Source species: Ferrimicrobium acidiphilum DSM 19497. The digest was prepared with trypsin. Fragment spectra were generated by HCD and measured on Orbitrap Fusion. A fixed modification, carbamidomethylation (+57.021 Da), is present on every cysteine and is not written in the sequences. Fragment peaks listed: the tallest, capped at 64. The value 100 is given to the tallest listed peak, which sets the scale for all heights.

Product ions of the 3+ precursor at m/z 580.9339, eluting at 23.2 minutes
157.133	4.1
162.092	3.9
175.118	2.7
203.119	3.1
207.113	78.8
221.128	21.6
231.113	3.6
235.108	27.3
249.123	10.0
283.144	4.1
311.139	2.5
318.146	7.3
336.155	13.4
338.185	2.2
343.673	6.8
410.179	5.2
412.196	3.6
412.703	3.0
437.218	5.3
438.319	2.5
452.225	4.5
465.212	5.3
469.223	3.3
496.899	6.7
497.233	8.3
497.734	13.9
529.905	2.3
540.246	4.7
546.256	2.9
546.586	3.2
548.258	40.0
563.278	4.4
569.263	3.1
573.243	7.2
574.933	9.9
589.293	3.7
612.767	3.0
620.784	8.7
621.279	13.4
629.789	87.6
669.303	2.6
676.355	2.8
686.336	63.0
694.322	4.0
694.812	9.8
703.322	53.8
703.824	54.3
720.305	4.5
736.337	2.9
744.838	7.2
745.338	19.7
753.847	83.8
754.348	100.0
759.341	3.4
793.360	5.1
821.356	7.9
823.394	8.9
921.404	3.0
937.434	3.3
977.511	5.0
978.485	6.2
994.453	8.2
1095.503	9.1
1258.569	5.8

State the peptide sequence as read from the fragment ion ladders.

Precursor at m/z 580.9339 and 3+, hence neutral mass 1739.780 Da.

y series, C-terminal end first, starting from the mass of water plus a proton (19.018):
y1 175.118: +156.100 = R
y2 338.185: +163.067 = Y
y3 452.225: +114.040 = N
y5 686.336: +234.111 = a gap consistent with A + Y, or F + S, or H + P
y6 823.394: +137.058 = H
y7 937.434: +114.040 = N
y8 994.453: +57.019 = G
y9 1095.503: +101.050 = T
y10 1258.569: +163.066 = Y
MH+ exceeds the last y ion by 482.22, corresponding to a gap (residues unknown)

b ladder from the N-terminus, baseline proton = 1.007:
b2 235.108: +234.101 = a gap consistent with A + Y, or F + S, or H + P
b3 336.155: +101.047 = T

The complement of y 1258.569 lies 147.07 from b 336.155: F

Combined: <234.101>TFYTGNH<234.111>NYR. These steps give only the mass of each gap.

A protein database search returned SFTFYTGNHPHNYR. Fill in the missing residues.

234.101: SF, 234.100 by calculation
234.111: PH, 234.112 by calculation
Total: 1739.780 Da calculated, 1739.780 Da from the precursor.

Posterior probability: 0.99
Labelled peaks:
175.12  y1+
207.11  a2+
221.13  internal FT-CO
231.11  internal FT-H2O
235.11  b2+
249.12  internal FT
283.14  internal FY-CO
311.14  internal FY
318.15  b3-H2O+
336.16  b3+
338.19  y2+
343.67  y5++
410.18  internal TGNH
452.23  y3+
465.21  b4-H2O+
469.22  y7++
497.73  y8++
548.26  y9++
574.93  prec-H2O+++
620.78  y10-H2O++
621.28  y10-NH3++
629.79  y10++
669.30  y5-NH3+
686.34  y5+
694.32  y11-H2O++
694.81  y11-NH3++
703.32  y11++
703.82  y11++ iso1
744.84  y12-H2O++
745.34  y12-NH3++
753.85  y12++
754.35  y12++ iso1
823.39  y6+
937.43  y7+
994.45  y8+
1095.50  y9+
1258.57  y10+